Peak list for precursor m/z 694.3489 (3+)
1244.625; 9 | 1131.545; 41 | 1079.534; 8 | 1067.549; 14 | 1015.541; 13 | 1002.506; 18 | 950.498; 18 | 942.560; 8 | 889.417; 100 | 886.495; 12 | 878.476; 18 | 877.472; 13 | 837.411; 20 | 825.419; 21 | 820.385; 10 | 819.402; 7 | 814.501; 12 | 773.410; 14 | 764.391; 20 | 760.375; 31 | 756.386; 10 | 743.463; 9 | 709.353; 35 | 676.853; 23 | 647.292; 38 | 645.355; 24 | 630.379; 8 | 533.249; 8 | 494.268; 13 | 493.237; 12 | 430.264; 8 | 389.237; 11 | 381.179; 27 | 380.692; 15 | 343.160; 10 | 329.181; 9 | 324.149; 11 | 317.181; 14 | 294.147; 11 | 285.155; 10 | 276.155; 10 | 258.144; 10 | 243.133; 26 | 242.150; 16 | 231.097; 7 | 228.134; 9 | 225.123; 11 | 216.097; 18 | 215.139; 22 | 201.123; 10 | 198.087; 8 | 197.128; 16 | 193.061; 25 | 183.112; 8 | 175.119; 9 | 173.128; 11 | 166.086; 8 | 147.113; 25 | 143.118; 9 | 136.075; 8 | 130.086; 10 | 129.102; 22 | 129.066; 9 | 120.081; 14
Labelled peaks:
m/z 147.11: y1
m/z 294.15: y2
m/z 381.18: y3
m/z 494.27: y4
m/z 709.35: y6
m/z 837.41: y7
m/z 950.50: y8
m/z 1079.53: y9
m/z 533.25: b4
m/z 647.29: b5
m/z 324.15: b5^2
m/z 760.38: b6
m/z 380.69: b6^2
m/z 889.42: b7
m/z 1002.51: b8
m/z 1131.55: b9
m/z 1244.63: b10
m/z 129.10: y1-H2O
m/z 130.09: y1-NH3
m/z 317.18: y3-CH4SO
m/z 430.26: y4-CH4SO
m/z 645.36: y6-CH4SO
m/z 773.41: y7-CH4SO
m/z 819.40: y7-H2O
m/z 820.39: y7-NH3
m/z 886.50: y8-CH4SO
m/z 1015.54: y9-CH4SO
m/z 825.42: b7-CH4SO
m/z 493.24: b8-NH3^2
m/z 1067.55: b9-CH4SO
m/z 173.13: int LS-CO
m/z 183.11: int LS-H2O
m/z 198.09: int QS-H2O
m/z 201.12: int LS
m/z 215.14: int LE-CO
m/z 216.10: int QS
m/z 225.12: int LE-H2O
m/z 228.13: int NL
m/z 242.15: int LQ
m/z 243.13: int LE
m/z 329.18: int LQS
Interpretation: RTM[Oxidation]QNLEIELQSQLSM[Oxidation]K
Confidence: high
Mass error: -2.1 ppm | Matched intensity: 73% | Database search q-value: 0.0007 | Neutral mass: 2080.025 Da

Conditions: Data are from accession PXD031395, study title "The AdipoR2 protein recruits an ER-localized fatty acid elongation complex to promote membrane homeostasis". Species listed for the study: Caenorhabditis elegans and Homo sapiens. Conditions of this sample: strain: HEK293; material: cells; genotype: HA::AdipoR2 stable expression; extract: anti-HA immunoprecipitate; method: Q Exactive HF, HCD. The enzyme used for digestion was trypsin. For these spectra the fragmentation method was HCD.